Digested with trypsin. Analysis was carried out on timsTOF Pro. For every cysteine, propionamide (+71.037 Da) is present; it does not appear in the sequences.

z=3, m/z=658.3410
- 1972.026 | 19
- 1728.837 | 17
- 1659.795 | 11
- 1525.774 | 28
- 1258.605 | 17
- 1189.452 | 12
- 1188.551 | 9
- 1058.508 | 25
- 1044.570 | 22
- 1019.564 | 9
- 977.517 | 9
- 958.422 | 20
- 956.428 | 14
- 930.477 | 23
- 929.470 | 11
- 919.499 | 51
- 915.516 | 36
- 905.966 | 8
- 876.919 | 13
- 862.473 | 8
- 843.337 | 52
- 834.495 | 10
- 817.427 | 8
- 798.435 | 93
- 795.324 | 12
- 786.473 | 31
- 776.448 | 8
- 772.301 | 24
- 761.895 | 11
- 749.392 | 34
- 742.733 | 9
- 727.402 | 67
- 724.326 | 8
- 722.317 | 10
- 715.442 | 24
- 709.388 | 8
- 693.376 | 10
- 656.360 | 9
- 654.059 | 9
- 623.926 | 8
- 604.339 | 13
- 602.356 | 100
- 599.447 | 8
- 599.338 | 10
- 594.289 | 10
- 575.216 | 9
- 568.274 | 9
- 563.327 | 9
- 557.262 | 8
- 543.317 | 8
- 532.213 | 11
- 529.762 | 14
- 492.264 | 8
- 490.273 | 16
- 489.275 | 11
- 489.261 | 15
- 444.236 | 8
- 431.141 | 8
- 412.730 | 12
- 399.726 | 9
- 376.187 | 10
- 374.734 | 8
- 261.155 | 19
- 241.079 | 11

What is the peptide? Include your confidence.
- KIEDLGAAMEEALILDNK 90%

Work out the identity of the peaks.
{"y(2)": 261.155, "y(3)": 376.187, "y(4)": 489.261, "y(5)": 602.356, "y(6)": 715.442, "y(7)": 786.473, "y(8)": 915.516, "y(9)": 1044.570, "b(5)": 599.338, "b(6)": 656.360, "b(7)": 727.402, "b(8)": 798.435, "b(8)++": 399.726, "b(9)": 929.470, "b(10)": 1058.508, "b(10)++": 529.762, "b(11)++": 594.289, "b(12)": 1258.605, "b(7)-H2O": 709.388}